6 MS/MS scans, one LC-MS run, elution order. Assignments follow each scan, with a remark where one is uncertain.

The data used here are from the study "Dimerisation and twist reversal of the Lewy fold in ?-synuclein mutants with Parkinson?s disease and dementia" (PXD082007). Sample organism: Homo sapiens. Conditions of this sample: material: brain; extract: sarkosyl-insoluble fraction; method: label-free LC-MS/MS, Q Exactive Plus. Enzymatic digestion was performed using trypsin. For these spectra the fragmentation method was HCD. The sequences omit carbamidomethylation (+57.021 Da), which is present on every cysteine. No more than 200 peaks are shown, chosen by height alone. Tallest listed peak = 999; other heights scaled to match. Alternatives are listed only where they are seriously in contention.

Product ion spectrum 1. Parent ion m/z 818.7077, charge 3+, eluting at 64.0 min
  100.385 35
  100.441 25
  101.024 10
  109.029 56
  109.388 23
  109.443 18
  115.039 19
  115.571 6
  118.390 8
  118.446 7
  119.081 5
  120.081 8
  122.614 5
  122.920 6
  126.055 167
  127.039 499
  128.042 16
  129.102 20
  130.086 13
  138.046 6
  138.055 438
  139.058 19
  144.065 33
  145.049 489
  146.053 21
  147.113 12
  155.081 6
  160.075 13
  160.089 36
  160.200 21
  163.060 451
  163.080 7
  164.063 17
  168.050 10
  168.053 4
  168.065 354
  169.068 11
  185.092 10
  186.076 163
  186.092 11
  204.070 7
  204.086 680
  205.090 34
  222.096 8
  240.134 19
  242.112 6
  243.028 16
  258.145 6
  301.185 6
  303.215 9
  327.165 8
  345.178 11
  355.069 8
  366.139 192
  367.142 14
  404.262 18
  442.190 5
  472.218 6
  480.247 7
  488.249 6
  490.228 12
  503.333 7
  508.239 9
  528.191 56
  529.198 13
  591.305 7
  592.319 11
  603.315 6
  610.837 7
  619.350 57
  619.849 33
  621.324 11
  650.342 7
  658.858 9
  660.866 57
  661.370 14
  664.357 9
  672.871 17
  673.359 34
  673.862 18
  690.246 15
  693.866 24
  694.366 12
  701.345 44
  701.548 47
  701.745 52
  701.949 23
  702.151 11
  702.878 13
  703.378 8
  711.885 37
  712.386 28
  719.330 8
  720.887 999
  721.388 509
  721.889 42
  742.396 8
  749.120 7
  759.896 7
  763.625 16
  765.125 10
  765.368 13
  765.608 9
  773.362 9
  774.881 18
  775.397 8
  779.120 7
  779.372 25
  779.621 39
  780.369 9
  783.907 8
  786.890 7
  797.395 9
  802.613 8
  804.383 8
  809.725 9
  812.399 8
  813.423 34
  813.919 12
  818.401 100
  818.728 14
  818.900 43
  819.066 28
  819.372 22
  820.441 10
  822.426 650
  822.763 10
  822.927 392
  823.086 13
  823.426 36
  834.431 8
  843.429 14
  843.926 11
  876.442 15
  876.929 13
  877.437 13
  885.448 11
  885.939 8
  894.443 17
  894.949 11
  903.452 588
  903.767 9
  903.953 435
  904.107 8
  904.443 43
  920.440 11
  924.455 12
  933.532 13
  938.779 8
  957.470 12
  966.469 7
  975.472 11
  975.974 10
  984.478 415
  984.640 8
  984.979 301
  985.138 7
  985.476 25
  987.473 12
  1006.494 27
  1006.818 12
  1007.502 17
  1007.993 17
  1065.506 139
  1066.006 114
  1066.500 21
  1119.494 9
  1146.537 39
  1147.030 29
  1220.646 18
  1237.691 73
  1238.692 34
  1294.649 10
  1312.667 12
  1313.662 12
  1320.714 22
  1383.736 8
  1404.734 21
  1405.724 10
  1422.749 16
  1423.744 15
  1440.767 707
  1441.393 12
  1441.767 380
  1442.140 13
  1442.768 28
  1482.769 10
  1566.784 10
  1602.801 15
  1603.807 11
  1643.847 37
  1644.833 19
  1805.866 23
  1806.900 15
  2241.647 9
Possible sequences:
  GSLSYLN[+1216.4229]VTRK (probable, 90%)
Mods: an N-glycan of composition HexNAc2Hex5 on N7 | Theoretical neutral mass: 2453.1055 Da | From protein: Cathepsin D (CTSD, P07339) | Protein positions: 257-267 | Observed mass: 2453.101 Da
Interpreted peaks:
Y1(2+): 720.887
Y1: 1440.767
HexNAc: 204.086
Y2(2+): 822.426
Y3(2+): 903.452
Y1(2+) isotope: 721.388
HexNAc fragment: 138.055
Y3(2+) isotope: 903.953
Y4(2+): 984.478
Y2(2+) isotope: 822.927
Y1 isotope: 1441.767
HexNAc-2H2O: 168.065
Y4(2+) isotope: 984.979
HexHexNAc: 366.139
HexNAc-H2O: 186.076
Y5(2+): 1065.506
Y5(2+) isotope: 1066.006
Y0: 1237.691
Y0(2+): 619.350
Hex2HexNAc: 528.191
Y1(2+) 2nd isotope: 721.889
Y2: 1643.847
Y2(2+) 2nd isotope: 823.426
Y0 isotope: 1238.692
HexNAc isotope: 205.090
Y0(2+) isotope: 619.849
HexNAc fragment: 144.065
Y1 2nd isotope: 1442.768
Y4(2+) 2nd isotope: 985.476
Y3: 1805.866
Y5(2+) 2nd isotope: 1066.500
y1-H2O: 129.102
b3-H2O: 240.134
HexNAc fragment isotope: 139.058
y3: 404.262
HexHexNAc isotope: 367.142
Hex2HexNAc isotope: 529.198
y1-NH3: 130.086
b5-H2O: 490.228
y1: 147.113
b4: 345.178
HexNAc-2H2O isotope: 169.068
b6: 621.324

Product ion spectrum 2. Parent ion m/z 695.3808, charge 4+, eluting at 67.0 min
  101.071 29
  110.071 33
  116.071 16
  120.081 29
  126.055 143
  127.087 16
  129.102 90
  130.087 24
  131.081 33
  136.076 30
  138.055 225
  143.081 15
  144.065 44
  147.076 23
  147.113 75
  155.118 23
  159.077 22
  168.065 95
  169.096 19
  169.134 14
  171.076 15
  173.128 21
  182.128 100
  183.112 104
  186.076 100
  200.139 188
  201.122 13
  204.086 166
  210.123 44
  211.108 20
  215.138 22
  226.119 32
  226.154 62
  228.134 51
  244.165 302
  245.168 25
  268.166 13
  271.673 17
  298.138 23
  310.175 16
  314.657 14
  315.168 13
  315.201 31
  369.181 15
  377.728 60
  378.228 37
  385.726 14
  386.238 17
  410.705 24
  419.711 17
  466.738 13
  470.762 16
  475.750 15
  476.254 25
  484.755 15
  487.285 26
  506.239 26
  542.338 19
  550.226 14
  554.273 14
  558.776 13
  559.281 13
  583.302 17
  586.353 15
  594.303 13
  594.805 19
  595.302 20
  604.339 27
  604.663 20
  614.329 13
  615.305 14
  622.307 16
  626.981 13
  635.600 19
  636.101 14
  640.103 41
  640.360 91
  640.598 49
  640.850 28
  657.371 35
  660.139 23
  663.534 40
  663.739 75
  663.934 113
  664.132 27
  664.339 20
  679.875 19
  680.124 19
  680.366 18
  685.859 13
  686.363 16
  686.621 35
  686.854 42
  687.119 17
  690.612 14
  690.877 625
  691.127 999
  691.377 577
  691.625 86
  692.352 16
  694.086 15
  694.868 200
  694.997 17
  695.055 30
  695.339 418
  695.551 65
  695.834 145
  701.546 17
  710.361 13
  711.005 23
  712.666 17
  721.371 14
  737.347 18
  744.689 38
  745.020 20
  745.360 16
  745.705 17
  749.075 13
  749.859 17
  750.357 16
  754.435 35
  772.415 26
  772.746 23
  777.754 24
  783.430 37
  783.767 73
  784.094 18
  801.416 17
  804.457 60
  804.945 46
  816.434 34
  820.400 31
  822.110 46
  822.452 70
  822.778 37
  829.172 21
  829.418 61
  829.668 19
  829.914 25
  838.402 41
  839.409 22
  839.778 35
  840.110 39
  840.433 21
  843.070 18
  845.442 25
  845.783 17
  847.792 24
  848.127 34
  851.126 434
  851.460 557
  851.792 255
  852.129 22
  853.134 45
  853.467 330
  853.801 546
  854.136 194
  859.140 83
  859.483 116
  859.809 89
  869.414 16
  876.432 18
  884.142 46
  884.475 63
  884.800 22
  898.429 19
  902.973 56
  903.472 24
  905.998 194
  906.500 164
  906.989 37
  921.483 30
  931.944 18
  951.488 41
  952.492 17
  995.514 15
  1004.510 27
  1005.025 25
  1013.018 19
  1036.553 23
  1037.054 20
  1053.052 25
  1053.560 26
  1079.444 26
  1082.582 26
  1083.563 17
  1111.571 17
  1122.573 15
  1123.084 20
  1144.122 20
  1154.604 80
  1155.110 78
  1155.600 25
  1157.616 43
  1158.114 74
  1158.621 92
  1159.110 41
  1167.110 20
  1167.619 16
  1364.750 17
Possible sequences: not identified
Observed mass: 2777.494 Da

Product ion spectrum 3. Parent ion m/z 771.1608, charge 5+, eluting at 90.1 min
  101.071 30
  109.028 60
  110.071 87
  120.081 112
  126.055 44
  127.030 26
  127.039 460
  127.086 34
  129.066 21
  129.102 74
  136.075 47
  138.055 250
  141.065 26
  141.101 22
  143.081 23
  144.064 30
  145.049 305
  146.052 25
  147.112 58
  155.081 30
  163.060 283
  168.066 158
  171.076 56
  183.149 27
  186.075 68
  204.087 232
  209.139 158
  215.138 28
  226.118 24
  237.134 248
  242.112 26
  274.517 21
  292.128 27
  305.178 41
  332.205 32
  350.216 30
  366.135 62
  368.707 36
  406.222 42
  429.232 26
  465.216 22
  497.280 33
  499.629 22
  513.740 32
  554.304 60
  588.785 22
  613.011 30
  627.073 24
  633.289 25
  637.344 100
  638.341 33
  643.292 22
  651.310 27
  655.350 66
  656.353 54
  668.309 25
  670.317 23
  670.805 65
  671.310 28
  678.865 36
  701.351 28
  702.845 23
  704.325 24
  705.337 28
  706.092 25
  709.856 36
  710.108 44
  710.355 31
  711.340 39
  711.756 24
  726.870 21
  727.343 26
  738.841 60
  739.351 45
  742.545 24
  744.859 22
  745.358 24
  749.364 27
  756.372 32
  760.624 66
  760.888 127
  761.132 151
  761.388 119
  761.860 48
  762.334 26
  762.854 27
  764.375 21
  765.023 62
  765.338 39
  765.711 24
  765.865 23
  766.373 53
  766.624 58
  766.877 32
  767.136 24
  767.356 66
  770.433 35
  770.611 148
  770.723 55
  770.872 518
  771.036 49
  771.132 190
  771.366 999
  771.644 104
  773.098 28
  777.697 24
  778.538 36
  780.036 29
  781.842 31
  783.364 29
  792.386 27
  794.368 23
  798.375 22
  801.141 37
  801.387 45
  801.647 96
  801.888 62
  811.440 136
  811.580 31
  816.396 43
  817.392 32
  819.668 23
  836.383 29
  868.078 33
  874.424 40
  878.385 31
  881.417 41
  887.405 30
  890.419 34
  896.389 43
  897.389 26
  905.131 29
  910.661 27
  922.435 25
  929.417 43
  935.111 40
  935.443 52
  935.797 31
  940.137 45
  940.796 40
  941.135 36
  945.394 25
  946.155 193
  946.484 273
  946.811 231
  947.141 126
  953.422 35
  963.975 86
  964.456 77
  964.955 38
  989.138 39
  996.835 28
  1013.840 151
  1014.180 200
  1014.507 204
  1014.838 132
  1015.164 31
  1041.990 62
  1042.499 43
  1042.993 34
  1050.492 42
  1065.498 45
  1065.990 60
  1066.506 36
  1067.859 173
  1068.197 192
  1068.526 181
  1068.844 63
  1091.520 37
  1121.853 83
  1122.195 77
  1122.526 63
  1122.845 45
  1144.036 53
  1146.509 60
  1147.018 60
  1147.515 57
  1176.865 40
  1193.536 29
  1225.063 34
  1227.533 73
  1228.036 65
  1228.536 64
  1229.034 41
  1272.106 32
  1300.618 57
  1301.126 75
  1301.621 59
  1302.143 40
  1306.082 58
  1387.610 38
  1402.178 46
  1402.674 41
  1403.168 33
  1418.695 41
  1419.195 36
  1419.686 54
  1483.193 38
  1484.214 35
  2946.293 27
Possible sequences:
  HVLFGTVGVPEHTYRSRTN[+1216.4229]FTSK at M+2 (probable, 90%)
Mods: an N-glycan of composition HexNAc2Hex5 on N19 | Theoretical neutral mass: 3848.7739 Da | From protein: Thy-1 membrane glycoprotein (THY1, P04216) | Protein positions: 61-83 | Observed mass: 3850.768 Da (M+2 peak)
Interpreted peaks:
Y1(3+) isotope: 946.484
HexNAc fragment: 138.055
b2: 237.134
HexNAc: 204.087
Y1(3+) 2nd isotope: 946.811
Y2(3+) 2nd isotope: 1014.507
Y2(3+) isotope: 1014.180
Y1(3+): 946.155
Y3(3+) isotope: 1068.197
Y3(3+) 2nd isotope: 1068.526
Y3(3+): 1067.859
HexNAc-2H2O: 168.066
a2: 209.139
Y2(3+): 1013.840
b8: 811.440
Y2(3+) 3rd isotope: 1014.838
Y1(3+) 3rd isotope: 947.141
imm(F): 120.081
b12(2+): 637.344
imm(H): 110.071
y1-H2O: 129.102
HexNAc-H2O: 186.075
Y2(4+): 760.624
b6: 655.350
HexHexNAc: 366.135
b5: 554.304
y1: 147.112
b6 isotope: 656.353
Y1(2+) 2nd isotope: 1419.686
imm(Y): 136.075
Y3(4+) isotope: 801.387
Y1(4+) isotope: 710.108
b8(2+): 406.222
Y1(2+): 1418.695
Y3(4+): 801.141
b7-H2O(2+): 368.707
Y1(2+) isotope: 1419.195
Y1(4+): 709.856
b4: 497.280
b3-H2O: 332.205
Y1(4+) 2nd isotope: 710.355
b3: 350.216
HexNAc fragment: 144.064

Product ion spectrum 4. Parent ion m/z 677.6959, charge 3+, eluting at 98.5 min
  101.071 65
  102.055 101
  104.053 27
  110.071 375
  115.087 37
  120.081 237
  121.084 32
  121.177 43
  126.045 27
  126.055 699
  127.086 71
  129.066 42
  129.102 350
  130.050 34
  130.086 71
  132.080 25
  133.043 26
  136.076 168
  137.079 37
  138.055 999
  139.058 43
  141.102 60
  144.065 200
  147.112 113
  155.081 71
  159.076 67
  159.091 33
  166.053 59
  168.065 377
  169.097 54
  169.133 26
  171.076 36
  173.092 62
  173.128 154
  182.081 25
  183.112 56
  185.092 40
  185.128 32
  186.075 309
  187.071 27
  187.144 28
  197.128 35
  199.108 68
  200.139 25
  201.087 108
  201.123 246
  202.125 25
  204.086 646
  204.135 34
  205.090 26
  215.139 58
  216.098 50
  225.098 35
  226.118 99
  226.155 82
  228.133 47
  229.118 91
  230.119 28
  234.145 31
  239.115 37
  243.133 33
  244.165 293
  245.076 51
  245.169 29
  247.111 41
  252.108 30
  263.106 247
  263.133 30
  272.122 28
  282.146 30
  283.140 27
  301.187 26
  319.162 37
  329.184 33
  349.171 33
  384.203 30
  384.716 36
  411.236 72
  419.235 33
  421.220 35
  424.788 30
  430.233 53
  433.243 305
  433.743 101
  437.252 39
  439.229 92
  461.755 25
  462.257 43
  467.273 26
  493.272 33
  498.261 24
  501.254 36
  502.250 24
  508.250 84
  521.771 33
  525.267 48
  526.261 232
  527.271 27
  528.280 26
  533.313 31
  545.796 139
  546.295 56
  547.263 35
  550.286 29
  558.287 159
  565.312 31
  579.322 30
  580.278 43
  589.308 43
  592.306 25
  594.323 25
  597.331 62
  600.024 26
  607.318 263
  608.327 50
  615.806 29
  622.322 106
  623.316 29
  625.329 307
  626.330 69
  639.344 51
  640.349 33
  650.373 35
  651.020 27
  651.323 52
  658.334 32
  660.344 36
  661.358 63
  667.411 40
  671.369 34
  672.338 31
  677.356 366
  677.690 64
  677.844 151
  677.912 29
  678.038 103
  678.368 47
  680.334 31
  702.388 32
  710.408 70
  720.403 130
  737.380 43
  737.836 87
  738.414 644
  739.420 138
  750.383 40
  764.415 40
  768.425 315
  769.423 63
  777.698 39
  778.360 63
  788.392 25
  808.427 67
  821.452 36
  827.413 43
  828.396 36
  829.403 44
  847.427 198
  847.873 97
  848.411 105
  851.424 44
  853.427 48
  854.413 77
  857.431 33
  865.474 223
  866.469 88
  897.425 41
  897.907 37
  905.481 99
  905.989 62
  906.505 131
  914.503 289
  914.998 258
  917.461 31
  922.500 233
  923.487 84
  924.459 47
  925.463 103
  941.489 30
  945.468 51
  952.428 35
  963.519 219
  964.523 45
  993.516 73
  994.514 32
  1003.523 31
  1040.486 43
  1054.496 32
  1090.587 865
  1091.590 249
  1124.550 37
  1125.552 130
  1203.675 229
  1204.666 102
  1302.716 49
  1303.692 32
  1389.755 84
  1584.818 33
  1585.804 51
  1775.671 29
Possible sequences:
  VTTHSVLPAGPPLGAGEPK with O-linked sugar of composition HexNAc1 (+203.079 Da); the site is not settled (probable, 90%)
Observed mass: 2030.066 Da
Interpreted peaks:
HexNAc fragment: 138.055
y12: 1090.587
HexNAc: 204.086
b7: 738.414
HexNAc-2H2O: 168.065
imm(H): 110.071
y1-H2O: 129.102
y8: 768.425
HexNAc-H2O: 186.075
b6: 625.329
y9(2+): 433.243
y2: 244.165
Y0(2+): 914.503
b6-H2O: 607.318
Y0(2+) isotope: 914.998
y12 isotope: 1091.590
b2: 201.123
y10: 922.500
b5: 526.261
y13: 1203.675
y9: 865.474
b10: 963.519
HexNAc fragment: 144.065
y6: 558.287
a2: 173.128
y12(2+): 545.796
b7 isotope: 739.420
b9: 906.505
b7-H2O: 720.403
y1: 147.112
y9(2+) isotope: 433.743
imm(E): 102.055
int(PAG): 226.118
y10-NH3: 905.481
b4: 439.229
b5-H2O: 508.250
y2-H2O: 226.155
a4: 411.236
y1-NH3: 130.086
int(GP): 155.081
int(GP-CO): 127.086
b6 isotope: 626.330
int(GE-CO): 159.076
int(AG-CO): 101.071
y8 isotope: 769.423
a6: 597.331
int(PA-CO): 141.102
y12(2+) isotope: 546.295
b2-H2O: 183.112
int(PA): 169.097
y4: 430.233
b6-H2O isotope: 608.327
int(PLGAGE): 525.267
b10 isotope: 964.523
HexNAc fragment isotope: 139.058
int(AG): 129.066
int(HSVL): 437.252
int(TH): 239.115
int(HS): 225.098
int(PPLGAG): 493.272
y2 isotope: 245.169
int(GE): 187.071
HexNAc isotope: 205.090
b2 isotope: 202.125

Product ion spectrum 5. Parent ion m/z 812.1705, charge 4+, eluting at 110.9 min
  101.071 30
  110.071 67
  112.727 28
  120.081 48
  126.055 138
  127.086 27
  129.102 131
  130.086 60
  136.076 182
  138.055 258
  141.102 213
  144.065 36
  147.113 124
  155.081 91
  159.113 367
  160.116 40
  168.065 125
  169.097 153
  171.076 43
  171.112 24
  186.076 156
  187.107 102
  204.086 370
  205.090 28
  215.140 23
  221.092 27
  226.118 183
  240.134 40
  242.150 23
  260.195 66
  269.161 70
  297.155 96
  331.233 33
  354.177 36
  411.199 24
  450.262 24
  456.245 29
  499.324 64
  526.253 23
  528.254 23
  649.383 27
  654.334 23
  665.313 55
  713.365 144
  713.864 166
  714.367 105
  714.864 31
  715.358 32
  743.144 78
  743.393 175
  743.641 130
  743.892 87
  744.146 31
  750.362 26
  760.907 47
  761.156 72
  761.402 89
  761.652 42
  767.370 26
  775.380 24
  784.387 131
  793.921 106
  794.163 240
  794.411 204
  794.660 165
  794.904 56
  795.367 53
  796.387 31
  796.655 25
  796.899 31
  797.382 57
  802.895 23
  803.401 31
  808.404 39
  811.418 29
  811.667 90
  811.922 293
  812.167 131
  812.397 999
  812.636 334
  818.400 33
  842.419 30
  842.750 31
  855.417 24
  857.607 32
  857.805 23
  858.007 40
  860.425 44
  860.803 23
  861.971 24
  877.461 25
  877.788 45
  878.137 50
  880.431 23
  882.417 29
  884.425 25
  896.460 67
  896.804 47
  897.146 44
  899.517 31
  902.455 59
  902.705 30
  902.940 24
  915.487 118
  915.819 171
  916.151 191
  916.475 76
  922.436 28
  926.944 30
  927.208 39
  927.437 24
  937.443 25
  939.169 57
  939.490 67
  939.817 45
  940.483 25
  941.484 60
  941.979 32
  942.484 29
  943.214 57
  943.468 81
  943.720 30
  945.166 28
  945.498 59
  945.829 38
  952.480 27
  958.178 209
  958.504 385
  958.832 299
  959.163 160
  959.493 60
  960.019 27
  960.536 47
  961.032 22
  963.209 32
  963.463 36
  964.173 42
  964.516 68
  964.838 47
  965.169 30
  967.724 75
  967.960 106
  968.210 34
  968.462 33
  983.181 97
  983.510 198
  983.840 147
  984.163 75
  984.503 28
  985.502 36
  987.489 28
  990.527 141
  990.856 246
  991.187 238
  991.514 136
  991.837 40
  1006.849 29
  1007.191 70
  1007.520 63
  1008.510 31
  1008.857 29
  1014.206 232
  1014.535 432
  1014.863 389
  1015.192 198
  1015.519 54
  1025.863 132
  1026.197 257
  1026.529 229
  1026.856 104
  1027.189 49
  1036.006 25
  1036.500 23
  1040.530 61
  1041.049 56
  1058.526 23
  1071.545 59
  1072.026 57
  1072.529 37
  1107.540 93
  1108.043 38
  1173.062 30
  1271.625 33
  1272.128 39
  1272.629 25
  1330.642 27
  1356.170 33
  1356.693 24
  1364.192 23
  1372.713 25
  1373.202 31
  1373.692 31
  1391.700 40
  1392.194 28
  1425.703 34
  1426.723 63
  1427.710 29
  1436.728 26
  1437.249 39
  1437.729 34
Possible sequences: none found
Observed mass: 3244.653 Da

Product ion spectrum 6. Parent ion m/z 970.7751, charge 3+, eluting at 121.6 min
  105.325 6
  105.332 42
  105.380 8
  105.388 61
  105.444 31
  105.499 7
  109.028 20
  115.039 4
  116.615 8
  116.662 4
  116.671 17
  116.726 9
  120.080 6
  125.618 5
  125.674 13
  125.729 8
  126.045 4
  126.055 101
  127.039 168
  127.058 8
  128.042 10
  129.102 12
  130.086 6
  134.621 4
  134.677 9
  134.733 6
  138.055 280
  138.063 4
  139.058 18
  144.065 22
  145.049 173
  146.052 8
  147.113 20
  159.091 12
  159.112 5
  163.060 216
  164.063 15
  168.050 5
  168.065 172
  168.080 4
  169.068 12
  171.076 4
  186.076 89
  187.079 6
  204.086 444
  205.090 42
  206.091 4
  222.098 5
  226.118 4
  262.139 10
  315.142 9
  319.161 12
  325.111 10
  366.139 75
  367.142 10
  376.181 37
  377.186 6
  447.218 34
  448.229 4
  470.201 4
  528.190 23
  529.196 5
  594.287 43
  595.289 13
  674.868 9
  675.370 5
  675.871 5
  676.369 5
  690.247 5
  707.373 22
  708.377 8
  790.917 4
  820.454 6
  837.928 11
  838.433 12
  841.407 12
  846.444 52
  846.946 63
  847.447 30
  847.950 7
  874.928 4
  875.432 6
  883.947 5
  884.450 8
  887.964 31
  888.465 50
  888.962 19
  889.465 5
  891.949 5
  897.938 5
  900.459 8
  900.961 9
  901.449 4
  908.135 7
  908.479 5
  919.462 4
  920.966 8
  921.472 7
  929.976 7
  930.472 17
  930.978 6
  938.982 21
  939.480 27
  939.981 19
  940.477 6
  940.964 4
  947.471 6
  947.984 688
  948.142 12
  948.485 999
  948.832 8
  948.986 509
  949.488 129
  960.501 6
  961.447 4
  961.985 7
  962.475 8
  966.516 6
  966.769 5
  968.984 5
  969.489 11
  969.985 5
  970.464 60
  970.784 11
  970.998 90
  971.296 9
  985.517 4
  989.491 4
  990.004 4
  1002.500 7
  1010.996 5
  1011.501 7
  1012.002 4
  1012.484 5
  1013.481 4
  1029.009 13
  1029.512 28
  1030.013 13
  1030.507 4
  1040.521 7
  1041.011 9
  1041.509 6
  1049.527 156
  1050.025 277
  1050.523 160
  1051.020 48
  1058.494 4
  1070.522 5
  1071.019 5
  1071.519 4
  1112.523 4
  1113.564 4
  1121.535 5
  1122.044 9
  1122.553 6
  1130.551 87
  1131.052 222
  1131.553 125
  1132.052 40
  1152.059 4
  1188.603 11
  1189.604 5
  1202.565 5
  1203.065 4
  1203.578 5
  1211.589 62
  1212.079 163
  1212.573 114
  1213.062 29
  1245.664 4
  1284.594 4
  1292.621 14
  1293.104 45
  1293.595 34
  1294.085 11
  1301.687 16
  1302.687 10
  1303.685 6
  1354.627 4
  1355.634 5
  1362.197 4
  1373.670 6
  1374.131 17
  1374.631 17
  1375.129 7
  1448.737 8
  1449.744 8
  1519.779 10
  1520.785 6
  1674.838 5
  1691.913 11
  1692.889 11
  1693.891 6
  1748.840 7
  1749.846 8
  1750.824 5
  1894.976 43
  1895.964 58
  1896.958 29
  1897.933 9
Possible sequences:
  GAWLN[+1216.4229]RSSIIFAGGDK at M+2 (probable, 90%)
Mods: an N-glycan of composition HexNAc2Hex5 on N5 | Theoretical neutral mass: 2907.3020 Da | From protein: Neuronal growth regulator 1 (NEGR1, Q7Z3B1) | Protein positions: 69-84 | Observed mass: 2909.303 Da (M+2 peak)
Interpreted peaks:
Y1(2+) isotope: 948.485
Y1(2+): 947.984
Y1(2+) 2nd isotope: 948.986
HexNAc: 204.086
HexNAc fragment: 138.055
Y2(2+) isotope: 1050.025
Y3(2+) isotope: 1131.052
HexNAc-2H2O: 168.065
Y2(2+) 2nd isotope: 1050.523
Y2(2+): 1049.527
Y1(2+) 3rd isotope: 949.488
Y3(2+) 2nd isotope: 1131.553
HexNAc-H2O: 186.076
Y3(2+): 1130.551
HexHexNAc: 366.139
Y0(2+) isotope: 846.946
Y4(2+): 1211.589
Y1 isotope: 1895.964
Y0(2+): 846.444
Y2(2+) 3rd isotope: 1051.020
Y1: 1894.976
y6: 594.287
HexNAc isotope: 205.090
Y3(2+) 3rd isotope: 1132.052
y4: 376.181
y5: 447.218
Y0(2+) 2nd isotope: 847.447
Y1 2nd isotope: 1896.958
Hex2HexNAc: 528.190
y7: 707.373
HexNAc fragment: 144.065
y1: 147.113
HexNAc fragment isotope: 139.058
y6 isotope: 595.289
imm(W): 159.091
y1-H2O: 129.102
y3: 319.161
HexNAc-2H2O isotope: 169.068
y2: 262.139
HexHexNAc isotope: 367.142
y7 isotope: 708.377
Y0(2+) 3rd isotope: 847.950
y4 isotope: 377.186
HexNAc-H2O isotope: 187.079
Hex2HexNAc isotope: 529.196
HexNAc 2nd isotope: 206.091